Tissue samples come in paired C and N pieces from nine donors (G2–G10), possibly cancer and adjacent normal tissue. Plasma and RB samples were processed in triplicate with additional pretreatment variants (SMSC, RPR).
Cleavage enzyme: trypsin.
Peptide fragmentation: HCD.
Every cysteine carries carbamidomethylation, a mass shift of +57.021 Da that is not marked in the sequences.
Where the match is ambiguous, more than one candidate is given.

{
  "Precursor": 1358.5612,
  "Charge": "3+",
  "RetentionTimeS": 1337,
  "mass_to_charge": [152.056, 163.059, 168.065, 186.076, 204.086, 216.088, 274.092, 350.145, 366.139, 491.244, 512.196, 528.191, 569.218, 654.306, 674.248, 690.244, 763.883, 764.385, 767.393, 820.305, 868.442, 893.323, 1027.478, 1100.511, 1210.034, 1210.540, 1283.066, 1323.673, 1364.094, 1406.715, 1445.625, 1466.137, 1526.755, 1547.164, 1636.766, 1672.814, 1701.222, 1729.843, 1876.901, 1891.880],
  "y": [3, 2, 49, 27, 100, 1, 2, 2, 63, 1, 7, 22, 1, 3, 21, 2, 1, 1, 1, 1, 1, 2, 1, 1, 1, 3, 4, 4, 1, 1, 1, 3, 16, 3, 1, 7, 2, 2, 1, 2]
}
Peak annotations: 491.244 y4, 654.306 y5 +Y, 767.393 y6 +L, 868.442 y7 +T, 168.065 ox HexNAc-2H2O, 186.076 ox HexNAc-H2O, 204.086 ox HexNAc, 366.139 ox HexHexNAc, 512.196 ox HexHexNAcFuc, 528.191 ox Hex2HexNAc, 763.883 Y1++, 1027.478 Y4++, 1323.673 Y0, 1526.755 Y1, 1672.814 Y1+Fuc, 1729.843 Y2, 1891.880 Y3, 764.385 Y1++ isotope
Putative peptide: IVNETLYENTK with an N-glycan of about 2750 Da, composition not settled
Confidence in the match: highly likely, 90%
Precursor neutral mass: 4072.662 Da